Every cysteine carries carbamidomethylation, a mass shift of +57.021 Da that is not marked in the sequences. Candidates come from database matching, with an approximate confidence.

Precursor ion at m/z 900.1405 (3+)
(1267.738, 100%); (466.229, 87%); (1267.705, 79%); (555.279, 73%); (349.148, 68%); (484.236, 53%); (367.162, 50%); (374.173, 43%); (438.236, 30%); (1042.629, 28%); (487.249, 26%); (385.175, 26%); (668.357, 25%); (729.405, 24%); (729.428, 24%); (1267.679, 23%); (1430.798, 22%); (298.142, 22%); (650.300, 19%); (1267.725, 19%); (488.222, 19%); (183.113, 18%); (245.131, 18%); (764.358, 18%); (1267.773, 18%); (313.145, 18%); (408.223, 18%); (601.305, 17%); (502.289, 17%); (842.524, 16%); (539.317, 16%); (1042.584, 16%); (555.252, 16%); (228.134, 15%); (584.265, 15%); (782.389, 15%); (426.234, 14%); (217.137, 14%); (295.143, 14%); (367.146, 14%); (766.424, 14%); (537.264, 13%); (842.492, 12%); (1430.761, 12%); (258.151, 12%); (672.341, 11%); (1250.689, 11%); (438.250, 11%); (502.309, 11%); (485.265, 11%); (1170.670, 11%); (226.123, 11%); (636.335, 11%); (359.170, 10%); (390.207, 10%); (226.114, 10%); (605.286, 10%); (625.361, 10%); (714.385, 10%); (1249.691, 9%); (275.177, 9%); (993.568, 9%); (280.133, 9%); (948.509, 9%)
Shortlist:
* (pyro)-QVSSVALNPFELYPQSLINLNIQK	very high, 99%
Modified residues: cyclisation to pyroglutamate on the N-terminus
Formula: C124H196N30O37
Precursor mass error: -14.1 ppm
Intensity explained: 54%
Cleavages seen: 14 of 23
Protein: Phosphoglucosamine mutase (glmM, A0A7K1NZ74)
Organism: Helicobacter pylori
Measured neutral mass: 2697.400 Da
Stretches of unproven order: Q1-S3, P9-L12, S16-L17, N19-L20, N21-I22, Q23-K24
Assignments: {"y(11)": 1267.738, "b(5)-H2O": 466.229, "b(6)": 555.279, "b(5)": 484.236, "b(4)-H2O": 367.162, "internal PFE": 374.173, "y(9)": 1042.629, "b(4)": 385.175, "b(7)": 668.357, "y(6)": 729.428, "y(12)": 1430.798, "b(3)": 298.142, "a(2)": 183.113, "internal PF": 245.131, "y(4)": 502.289, "y(7)": 842.524, "internal PQSLI": 539.317, "internal LN": 228.134, "b(8)": 782.389, "internal PQSL": 426.234, "b(6)-H2O": 537.264, "y(11)-NH3": 1250.689, "y(4)-NH3": 485.265, "y(10)": 1170.670, "internal NPF": 359.170, "y(11)-H2O²⁺": 625.361, "y(2)": 275.177, "b(3)-H2O": 280.133}

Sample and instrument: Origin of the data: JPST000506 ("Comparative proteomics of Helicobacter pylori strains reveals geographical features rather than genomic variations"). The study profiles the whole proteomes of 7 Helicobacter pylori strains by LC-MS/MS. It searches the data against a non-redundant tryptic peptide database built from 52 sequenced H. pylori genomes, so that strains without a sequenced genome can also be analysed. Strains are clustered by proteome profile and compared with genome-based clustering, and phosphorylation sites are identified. Sample conditions: organism: Helicobacter pylori. The digest was prepared with trypsin.